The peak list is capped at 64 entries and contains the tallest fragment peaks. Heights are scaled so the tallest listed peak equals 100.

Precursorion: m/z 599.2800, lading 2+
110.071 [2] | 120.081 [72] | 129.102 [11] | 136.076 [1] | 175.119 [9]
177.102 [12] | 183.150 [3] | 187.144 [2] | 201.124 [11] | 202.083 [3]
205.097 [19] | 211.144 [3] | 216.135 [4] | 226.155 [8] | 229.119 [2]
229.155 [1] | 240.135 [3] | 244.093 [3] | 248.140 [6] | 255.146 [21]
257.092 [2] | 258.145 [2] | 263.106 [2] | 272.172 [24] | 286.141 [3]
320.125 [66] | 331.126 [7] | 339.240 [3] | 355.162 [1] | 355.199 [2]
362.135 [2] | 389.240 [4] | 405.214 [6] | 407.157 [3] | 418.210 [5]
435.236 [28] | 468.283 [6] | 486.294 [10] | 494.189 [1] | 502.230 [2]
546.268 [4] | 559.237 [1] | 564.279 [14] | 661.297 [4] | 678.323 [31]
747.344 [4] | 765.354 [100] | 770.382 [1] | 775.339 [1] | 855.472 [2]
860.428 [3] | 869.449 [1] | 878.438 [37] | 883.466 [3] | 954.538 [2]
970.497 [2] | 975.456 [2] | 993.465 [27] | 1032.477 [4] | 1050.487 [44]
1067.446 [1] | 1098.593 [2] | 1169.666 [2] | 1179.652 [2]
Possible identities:
1. FGDLSNEYPR - 0.99
PTMs: none; Elemental formula: C53H76N14O18; Theoretical neutral mass: 1196.5462 Da; Cleavages seen: 9 of 9; Measured neutral mass: 1196.545 Da; Residues whose order the peaks leave open: none
Matched peaks:
175.119	y1
272.172	y2
435.236	y3
564.279	y4
678.323	y5
765.354	y6
878.438	y7
993.465	y8
1050.487	y9
205.097	b2
320.125	b3
255.146	y2-NH3
418.210	y3-NH3
546.268	y4-H2O
661.297	y5-NH3
747.344	y6-H2O
860.428	y7-H2O
975.456	y8-H2O
1032.477	y9-H2O
502.230	b5-H2O
177.102	a2
201.124	LS internal
202.083	SN internal
229.119	DL internal
244.093	NE internal
286.141	GDL internal
331.126	SNE internal
407.157	NEY internal
494.189	SNEY internal
120.081	immonium F
136.076	immonium Y

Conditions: The sample was prepared from Caenorhabditis elegans. The sample: strain: syp-4::ha(ie29); gfp::cosa-1(meIs8); genotype: HA-tagged SYP-4, GFP-tagged COSA-1; material: meiotic nuclei from germline; time: young adult (48 hours after L1); medium: peptone-enriched nematode growth medium with E. coli OP50; treatment: bait: anti-HA antibody (SYP-4::HA); extract: anti-HA immunoprecipitation, in-gel digestion. The proteins had been digested by chymotrypsin.